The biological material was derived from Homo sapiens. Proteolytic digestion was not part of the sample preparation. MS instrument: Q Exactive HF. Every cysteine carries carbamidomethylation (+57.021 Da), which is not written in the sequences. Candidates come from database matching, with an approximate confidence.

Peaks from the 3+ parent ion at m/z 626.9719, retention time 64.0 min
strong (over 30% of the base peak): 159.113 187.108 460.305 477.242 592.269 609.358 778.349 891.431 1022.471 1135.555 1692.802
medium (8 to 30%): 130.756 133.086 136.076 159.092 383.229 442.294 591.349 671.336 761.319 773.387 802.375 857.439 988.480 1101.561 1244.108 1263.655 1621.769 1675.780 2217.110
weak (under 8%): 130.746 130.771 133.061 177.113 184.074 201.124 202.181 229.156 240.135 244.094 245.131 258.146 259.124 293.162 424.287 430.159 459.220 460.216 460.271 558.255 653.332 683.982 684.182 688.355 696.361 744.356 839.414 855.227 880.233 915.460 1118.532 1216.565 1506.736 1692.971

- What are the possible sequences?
  SVADDQKLMIWDTRSN
Confidence in the match: 99%

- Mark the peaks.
  y1+ 133.061, Imm-W 159.092, a2+ 159.113, b2+ 187.108, b3-H2O+ 240.135, int. DQ 244.094, int. LM 245.131, b3+ 258.146, int. ADDQ 430.159, y4-NH3+ 460.216, y4+ 477.242, y5+ 592.269, y11++ 696.361, b7+ 744.356, y6-NH3+ 761.319, y6+ 778.349, y13-H2O++ 802.375, b8+ 857.439, y7+ 891.431, b9+ 988.480, y8+ 1022.471, b10+ 1101.561, y9-NH3+ 1118.532, y9+ 1135.555, y10+ 1263.655, y12+ 1506.736, y13+ 1621.769, y14-NH3+ 1675.780, y14+ 1692.802

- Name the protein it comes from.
  Histone-binding protein RBBP4 (RBBP4, Q09028), residues 245 to 260 (shared; other genes: 1).

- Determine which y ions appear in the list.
  y1, y4, y5, y6, y7, y8, y9, y10, y11, y12, y13 and y14.

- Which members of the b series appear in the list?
  b2, b3, b7, b8, b9 and b10.

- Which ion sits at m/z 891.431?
  m/z 891.431 represents y7+, namely the last 7 residues (IWDTRSN), charge 1+.